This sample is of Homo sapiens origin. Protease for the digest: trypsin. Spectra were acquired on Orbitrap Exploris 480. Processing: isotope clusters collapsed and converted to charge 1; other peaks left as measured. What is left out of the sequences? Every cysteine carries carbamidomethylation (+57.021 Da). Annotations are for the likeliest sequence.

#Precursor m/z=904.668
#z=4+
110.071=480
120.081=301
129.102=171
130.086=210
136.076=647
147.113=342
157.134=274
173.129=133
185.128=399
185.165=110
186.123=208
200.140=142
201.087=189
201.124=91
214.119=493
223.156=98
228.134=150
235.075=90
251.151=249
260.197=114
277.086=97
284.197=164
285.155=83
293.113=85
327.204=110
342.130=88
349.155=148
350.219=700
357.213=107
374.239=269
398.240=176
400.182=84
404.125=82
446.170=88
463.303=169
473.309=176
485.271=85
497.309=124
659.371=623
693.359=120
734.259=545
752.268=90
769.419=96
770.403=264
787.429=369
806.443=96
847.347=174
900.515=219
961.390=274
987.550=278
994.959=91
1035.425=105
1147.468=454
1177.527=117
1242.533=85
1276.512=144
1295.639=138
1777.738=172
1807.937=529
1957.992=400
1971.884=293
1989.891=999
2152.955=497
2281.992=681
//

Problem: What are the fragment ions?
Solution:
ion	m/z
imm H	110.071
y1-H2O	129.102
y1-NH3	130.086
imm Y	136.076
y1	147.113
int SL-CO	173.129
a2	185.165
int VN-CO	186.123
int NI-CO	200.140
int EA	201.087
int SL	201.124
int VN	214.119
int LH-CO	223.156
int NI	228.134
int M[+15.9949]S	235.075
int LH	251.151
y2	260.197
int EM[+15.9949]	277.086
int EY	293.113
int VNI	327.204
int PED	342.130
b3	350.219
y3-NH3	357.213
y3	374.239
int GEVN	400.182
b4	463.303
y4	473.309
y9-H2O^2	485.271
y6	659.371
b6	693.359
y7-H2O	769.419
y7-NH3	770.403
y7	787.429
b7	806.443
y8	900.515
y9	987.550
b11	1295.639
b17-H2O	1971.884
b17	1989.891
b18	2152.955
b19	2281.992

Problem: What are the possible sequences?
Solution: VLHLN[+0.9840]DICTIDHPEDSEYEAEM[+15.9949]SLQGEVNIK [good, 95%]

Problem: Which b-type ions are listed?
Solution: b3, b4, b6, b7, b11, b17, b18 and b19.

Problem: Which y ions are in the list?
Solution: y1, y2, y3, y4, y6, y7, y8 and y9.

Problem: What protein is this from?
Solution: Ubiquitin carboxyl-terminal hydrolase 16 (USP16, Q9Y5T5), residues 464 to 494.